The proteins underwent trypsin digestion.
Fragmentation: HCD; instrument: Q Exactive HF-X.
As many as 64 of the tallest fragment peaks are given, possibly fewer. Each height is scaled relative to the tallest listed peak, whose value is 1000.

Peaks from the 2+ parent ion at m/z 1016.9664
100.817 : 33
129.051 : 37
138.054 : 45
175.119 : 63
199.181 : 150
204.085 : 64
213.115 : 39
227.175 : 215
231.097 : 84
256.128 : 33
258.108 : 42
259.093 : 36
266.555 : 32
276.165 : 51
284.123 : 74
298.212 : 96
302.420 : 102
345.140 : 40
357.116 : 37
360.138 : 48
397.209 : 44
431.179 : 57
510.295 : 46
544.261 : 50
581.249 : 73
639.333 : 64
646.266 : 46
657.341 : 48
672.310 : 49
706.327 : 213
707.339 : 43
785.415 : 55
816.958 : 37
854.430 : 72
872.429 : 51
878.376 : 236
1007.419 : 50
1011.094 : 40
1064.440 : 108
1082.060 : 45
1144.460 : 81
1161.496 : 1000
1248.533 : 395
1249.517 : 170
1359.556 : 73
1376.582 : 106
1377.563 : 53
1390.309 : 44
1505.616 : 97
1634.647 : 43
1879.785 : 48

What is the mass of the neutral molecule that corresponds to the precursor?
Taking the proton mass 1.00728 off the m/z and then multiplying by 2 gives 2031.918 Da.

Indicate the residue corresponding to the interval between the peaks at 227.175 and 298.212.
Gap: 71.037 | Match: alanine (A) | Residue mass: 71.037

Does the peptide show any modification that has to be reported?
Yes. The peptide carries the following: carbamidomethylation on C16.

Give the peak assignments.
175.119 y1; 276.165 y2; 706.327 y6; 878.376 y8; 1007.419 y9; 1064.440 y10; 1161.496 y11; 581.249 y11^2+; 1248.533 y12; 1376.582 y13; 1505.616 y14; 1634.647 y15; 227.175 b2; 298.212 b3; 657.341 b6; 785.415 b7; 872.429 b8; 1144.460 y11-NH3; 1359.556 y13-NH3; 510.295 b5-H2O; 639.333 b6-H2O; 854.430 b8-H2O; 199.181 a2; 231.097 int TE; 258.108 int EQ; 259.093 int EE; 284.123 int PGE; 345.140 int EQS; 360.138 int TEE; 431.179 int ATEE

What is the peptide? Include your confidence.
LLATEEQSPGEGDGNC(cam)VTR
Match probability: 0.99

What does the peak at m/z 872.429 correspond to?
That's b8 at m/z 872.429, in other words the first 8 residues (LLATEEQS), charge 1+.